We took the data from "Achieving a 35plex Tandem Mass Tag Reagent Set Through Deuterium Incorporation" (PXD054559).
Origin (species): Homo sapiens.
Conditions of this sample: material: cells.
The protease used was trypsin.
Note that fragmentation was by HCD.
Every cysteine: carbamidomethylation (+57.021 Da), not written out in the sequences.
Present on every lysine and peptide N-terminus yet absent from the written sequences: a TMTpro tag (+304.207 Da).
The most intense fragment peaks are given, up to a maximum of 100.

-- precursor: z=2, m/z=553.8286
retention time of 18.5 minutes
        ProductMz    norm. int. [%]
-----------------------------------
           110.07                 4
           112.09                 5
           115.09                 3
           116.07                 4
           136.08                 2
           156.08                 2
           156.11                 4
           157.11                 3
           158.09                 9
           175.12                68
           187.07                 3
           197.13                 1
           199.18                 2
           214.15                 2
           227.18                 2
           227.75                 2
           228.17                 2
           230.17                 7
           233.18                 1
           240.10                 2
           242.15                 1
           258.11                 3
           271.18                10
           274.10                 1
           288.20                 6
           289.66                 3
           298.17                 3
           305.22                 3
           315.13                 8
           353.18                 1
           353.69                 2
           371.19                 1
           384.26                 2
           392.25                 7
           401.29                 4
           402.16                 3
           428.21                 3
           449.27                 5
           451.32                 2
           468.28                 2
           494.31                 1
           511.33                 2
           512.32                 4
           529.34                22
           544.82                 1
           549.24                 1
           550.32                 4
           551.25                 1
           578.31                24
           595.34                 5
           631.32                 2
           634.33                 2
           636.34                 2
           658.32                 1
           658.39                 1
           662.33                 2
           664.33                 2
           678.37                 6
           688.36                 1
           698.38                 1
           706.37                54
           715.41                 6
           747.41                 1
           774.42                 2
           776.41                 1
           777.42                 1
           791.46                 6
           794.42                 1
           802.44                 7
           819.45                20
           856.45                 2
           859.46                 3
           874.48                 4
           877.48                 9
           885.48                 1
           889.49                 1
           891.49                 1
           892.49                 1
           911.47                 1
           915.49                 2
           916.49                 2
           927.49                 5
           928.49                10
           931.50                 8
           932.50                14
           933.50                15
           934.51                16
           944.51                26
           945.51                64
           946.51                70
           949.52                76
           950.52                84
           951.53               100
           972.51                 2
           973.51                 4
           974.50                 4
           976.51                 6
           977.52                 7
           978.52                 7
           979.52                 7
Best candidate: SGEQILR
How sure: 0.50
Lower-ranked matches: SGEQLLR, 0.50
Observed mass: 1105.643 Da
Assignments (first sequence):
- 175.12: y1
- 706.37: b4
- 578.31: b3
- 529.34: y4
- 819.45: b5
- 271.18: y2-NH3
- 158.09: y1-NH3
- 315.13: GEQ internal
- 392.25: b1
- 715.41: y6
- 288.20: y2
- 791.46: a5
- 678.37: a4
- 449.27: b2
- 112.09: Imm-R-NH3
- 512.32: y4-NH3
- 401.29: y3
- 550.32: a3
- 305.22: tag ion
- 428.21: GEQI internal
- 157.11: y1-H2O
- 511.33: y4-H2O
- 384.26: y3-NH3
- 658.39: y5
- 698.38: y6-NH3
- 544.82: precursor-H2O^2
- 353.18: EQI-H2O internal
- 688.36: b4-H2O
- 371.19: EQI internal